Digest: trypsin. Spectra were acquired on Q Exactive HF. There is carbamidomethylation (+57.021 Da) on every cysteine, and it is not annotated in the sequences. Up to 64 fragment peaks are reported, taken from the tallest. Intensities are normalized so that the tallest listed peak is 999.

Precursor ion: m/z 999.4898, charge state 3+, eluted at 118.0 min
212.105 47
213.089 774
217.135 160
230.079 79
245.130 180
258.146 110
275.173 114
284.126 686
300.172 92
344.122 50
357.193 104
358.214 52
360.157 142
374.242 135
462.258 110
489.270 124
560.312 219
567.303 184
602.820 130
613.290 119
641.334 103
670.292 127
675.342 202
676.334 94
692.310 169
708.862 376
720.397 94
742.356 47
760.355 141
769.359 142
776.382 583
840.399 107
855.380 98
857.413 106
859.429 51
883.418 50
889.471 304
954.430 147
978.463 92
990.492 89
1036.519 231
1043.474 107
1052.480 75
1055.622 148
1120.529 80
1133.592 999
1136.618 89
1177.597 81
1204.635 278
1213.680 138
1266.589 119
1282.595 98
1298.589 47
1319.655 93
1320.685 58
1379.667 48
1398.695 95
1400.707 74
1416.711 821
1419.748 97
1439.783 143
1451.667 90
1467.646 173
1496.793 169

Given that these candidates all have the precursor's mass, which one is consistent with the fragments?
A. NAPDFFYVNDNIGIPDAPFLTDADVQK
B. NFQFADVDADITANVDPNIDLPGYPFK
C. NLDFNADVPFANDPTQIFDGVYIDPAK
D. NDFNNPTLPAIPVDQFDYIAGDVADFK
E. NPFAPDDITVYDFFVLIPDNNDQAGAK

Answer: A (NAPDFFYVNDNIGIPDAPFLTDADVQK). Counting the matched b and y ions gives 19 for A, 0 for B, 0 for C, 1 for D and 3 for E.

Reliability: 0.99
Marked peaks: internal-PD at 213.089; internal-PF-CO at 217.135; internal-ND at 230.079; internal-PF at 245.130; y2-NH3 at 258.146; y2 at 275.173; internal-APD at 284.126; internal-NDN at 344.122; internal-PFL at 358.214; internal-PDF at 360.157; y3 at 374.242; y4 at 489.270; y5 at 560.312; y10(2+) at 567.303; y11(2+) at 602.820; internal-PDAPFL at 641.334; internal-PDFFY at 670.292; y6 at 675.342; b6 at 692.310; y13(2+) at 708.862; internal-PDFFYV at 769.359; y7 at 776.382; b7 at 855.380; y8 at 889.471; b8 at 954.430; y9 at 1036.519; y10 at 1133.592; y11 at 1204.635; y12 at 1319.655; y13-H2O at 1398.695; y13 at 1416.711; b13 at 1467.646